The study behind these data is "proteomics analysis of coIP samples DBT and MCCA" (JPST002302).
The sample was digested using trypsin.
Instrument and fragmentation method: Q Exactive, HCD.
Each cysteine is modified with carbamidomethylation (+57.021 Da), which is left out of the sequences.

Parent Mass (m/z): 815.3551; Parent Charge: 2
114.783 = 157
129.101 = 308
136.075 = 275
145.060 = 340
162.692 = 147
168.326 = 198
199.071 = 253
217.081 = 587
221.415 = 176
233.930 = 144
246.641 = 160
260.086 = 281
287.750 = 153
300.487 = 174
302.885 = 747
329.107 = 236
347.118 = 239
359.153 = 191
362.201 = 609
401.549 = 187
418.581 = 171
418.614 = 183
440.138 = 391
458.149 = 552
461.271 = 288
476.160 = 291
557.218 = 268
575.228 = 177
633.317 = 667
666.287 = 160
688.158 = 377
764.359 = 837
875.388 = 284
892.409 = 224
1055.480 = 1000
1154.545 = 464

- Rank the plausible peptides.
  #1 SGDSEVYQMGDVSQK | 99%

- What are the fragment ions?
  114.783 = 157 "unassigned"
129.101 = 308 "y1-18"
136.075 = 275 "Imm-Y"
145.060 = 340 "b2"
162.692 = 147 "unassigned"
168.326 = 198 "unassigned"
199.071 = 253 "SE-18 internal"
217.081 = 587 "SE internal"
221.415 = 176 "unassigned"
233.930 = 144 "unassigned"
246.641 = 160 "unassigned"
260.086 = 281 "b3"
287.750 = 153 "unassigned"
300.487 = 174 "unassigned"
302.885 = 747 "unassigned"
329.107 = 236 "b4-18"
347.118 = 239 "b4"
359.153 = 191 "GDVS internal"
362.201 = 609 "y3"
401.549 = 187 "unassigned"
418.581 = 171 "unassigned"
418.614 = 183 "unassigned"
440.138 = 391 "unassigned"
458.149 = 552 "b5-18"
461.271 = 288 "y4"
476.160 = 291 "b5"
557.218 = 268 "b6-18"
575.228 = 177 "b6"
633.317 = 667 "y6"
666.287 = 160 "unassigned"
688.158 = 377 "unassigned"
764.359 = 837 "y7"
875.388 = 284 "y8-17"
892.409 = 224 "y8"
1055.480 = 1000 "y9"
1154.545 = 464 "y10"

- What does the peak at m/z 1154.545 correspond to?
  Ion y10 is the peak at m/z 1154.545: the last 10 residues (VYQMGDVSQK), charge 1+.

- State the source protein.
  Single-stranded DNA-binding protein, mitochondrial (Ssbp1, Q9CYR0), residues 67 to 81.

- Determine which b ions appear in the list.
  b2, b3, b4, b5 and b6.